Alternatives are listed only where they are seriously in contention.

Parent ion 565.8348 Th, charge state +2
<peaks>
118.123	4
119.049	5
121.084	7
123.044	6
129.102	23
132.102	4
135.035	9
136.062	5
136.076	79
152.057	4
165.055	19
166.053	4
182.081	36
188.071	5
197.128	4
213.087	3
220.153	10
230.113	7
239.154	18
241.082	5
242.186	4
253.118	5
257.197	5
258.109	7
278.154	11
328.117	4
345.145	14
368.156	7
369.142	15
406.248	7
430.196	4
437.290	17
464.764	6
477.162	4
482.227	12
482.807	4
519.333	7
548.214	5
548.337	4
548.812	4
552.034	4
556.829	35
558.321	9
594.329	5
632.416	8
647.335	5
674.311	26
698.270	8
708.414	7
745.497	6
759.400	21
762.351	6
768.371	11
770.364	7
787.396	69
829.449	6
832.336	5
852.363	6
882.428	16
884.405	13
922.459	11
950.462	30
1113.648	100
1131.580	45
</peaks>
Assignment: QEQLLLKKM
Confidence: 0.99
Matched intensity: 17% | Cleavages seen: 6 of 8 | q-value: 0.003 | Protein: Signal transducer and activator of transcription 1-alpha/beta (STAT1, P42224) | Position in protein: 194-202 | Organism: Homo sapiens
Ions assigned: 556.83 is precursor-H2O++, 437.29 is y7++, 369.14 is b3-NH3, 482.23 is b4-NH3, 278.15 is y2, 632.42 is y5, 230.11 is a2, 406.25 is y3, 519.33 is y4, 368.16 is b3-H2O, 258.11 is b2, 745.50 is y6, 241.08 is b2-NH3, 594.33 is b5-H2O

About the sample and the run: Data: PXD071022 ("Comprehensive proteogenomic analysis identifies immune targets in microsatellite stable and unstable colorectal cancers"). Sample origin: Homo sapiens. The sample: material: primary tumor tissue (rectum); clinical group: rectum adenocarcinoma; extract: HLA class I peptides (W6/32 immunoprecipitation). No enzymatic digestion preceded the measurement of these peptides. Spectra were acquired on Orbitrap Ascend.